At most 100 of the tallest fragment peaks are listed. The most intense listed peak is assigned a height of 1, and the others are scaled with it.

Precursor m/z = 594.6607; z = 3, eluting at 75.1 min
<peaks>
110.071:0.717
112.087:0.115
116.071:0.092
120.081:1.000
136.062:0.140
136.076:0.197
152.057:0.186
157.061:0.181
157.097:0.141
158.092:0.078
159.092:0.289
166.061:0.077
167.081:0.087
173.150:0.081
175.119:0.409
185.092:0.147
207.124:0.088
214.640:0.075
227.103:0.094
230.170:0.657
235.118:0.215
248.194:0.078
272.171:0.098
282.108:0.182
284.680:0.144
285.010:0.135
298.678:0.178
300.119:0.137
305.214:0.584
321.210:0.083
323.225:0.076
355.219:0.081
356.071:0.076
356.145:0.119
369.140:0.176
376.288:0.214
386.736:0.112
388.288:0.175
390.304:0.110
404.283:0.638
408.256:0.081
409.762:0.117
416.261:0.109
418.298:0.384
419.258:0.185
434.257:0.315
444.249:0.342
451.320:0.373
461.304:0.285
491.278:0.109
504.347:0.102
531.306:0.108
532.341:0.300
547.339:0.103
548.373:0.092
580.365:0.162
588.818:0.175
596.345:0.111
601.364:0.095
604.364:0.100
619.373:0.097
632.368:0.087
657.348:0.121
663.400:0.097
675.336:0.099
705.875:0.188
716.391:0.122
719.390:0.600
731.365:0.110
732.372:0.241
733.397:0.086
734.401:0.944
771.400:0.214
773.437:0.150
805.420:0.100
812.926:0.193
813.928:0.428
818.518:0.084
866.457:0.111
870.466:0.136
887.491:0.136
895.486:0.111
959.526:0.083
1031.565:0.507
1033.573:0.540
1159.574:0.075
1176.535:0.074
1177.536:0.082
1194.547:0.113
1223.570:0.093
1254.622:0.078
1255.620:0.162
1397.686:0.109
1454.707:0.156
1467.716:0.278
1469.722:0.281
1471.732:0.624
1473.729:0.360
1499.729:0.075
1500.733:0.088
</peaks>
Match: (+304.21)-VPRDDWEEK(+304.21) (prob. 90%)
Modifications: a TMTpro tag on the N-terminus and a TMTpro tag on K9
Mass error: -0.1 ppm
Backbone bonds with an ion: 5 of 8
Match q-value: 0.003
Species: Homo sapiens
Ion assignments: 451.320 [y1], 580.365 [y2], 895.486 [y4], 404.283 [b1], 386.736 [b4++], 887.491 [b5], 444.249 [b5++], 870.466 [b5-NH3], 376.288 [a1], 112.087 [imm(R-NH3)], 159.092 [imm(W)], 305.214 [cleaved tag]
Further peaks fit a co-eluting peptide: (+304.21)-ELGDFTPHDNEPGK(+304.21)GR [z=4] - 175.119 [y1], 547.339 [b2], 604.364 [b3], 719.390 [b4], 818.518 [y5], 866.457 [b5]

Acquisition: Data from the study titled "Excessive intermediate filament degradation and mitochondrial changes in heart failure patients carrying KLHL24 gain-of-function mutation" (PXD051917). Species of origin: Homo sapiens. Cardiomyocytes were lysed in SDS, reduced, alkylated, digested with trypsin, labelled with TMTpro, pooled and split into 20 high-pH fractions. FFPE heart tissue was digested label-free. Both were run on nanoLC C18 with Orbitrap Exploris 480 DDA. The digest was prepared with trypsin. Acquisition: HCD on Orbitrap Exploris 480.